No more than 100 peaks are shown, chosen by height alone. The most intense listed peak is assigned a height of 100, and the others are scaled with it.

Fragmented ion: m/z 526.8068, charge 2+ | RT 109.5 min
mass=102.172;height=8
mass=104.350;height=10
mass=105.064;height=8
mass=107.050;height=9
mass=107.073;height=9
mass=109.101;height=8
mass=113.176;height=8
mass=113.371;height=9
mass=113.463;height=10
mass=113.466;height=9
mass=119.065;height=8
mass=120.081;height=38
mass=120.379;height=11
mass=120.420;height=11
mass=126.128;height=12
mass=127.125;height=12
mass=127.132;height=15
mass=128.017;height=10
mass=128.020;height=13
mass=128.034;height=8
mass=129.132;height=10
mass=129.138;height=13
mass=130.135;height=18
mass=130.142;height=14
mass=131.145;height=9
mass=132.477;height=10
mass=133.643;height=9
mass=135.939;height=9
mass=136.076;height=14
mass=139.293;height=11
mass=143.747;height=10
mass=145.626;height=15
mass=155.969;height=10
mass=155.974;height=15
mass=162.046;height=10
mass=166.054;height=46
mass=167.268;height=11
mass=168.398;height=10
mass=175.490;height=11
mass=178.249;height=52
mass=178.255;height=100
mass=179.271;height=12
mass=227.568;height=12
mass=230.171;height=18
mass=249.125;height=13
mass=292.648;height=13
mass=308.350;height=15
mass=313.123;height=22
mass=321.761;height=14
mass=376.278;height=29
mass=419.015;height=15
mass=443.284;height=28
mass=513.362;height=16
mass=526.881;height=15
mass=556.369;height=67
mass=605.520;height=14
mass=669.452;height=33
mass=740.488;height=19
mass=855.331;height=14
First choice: [TMT6plex]-NVLIAFM[Oxidation], probability 98%
Modified residues: a TMT 6/10/11-plex tag on the N-terminus and oxidation on M7
Calculated monoisotopic mass: 1051.5939 Da
Matched intensity: 39%
Cleavages seen: 5 of 6
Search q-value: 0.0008
From protein: DNA-directed RNA polymerase subunit beta (rpoB, B8G1V8)
Position in protein: 660-666
Protein's organism: Desulfitobacterium hafniense
Neutral mass: 1051.599 Da
Termini: one end was not made by the enzyme
Residues whose order the peaks leave open: N1-V2
Fragment annotation: y1+ (166.054), y2+ (313.123), b2+ (443.284), b3+ (556.369), b4+ (669.452), b5+ (740.488), y2-CH4SO+ (249.125), immonium F (120.081), cleaved tag (230.171), reporter (126.128), reporter (127.125), reporter (127.132), reporter (129.132), reporter (129.138), reporter (130.135), reporter (130.142), reporter (131.145)

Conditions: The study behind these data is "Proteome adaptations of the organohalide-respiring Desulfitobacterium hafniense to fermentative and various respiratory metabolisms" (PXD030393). Source species: Desulfitobacterium hafniense DCB-2. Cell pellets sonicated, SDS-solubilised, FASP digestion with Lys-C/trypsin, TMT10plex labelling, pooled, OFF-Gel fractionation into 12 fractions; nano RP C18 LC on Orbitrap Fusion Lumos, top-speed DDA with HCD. Experimental condition: strain: DCB-2; material: cells; extract: OFF-Gel peptide fraction; fraction: 03. Enzyme used for proteolysis: trypsin. Spectra were recorded on Orbitrap Fusion Lumos using HCD fragmentation.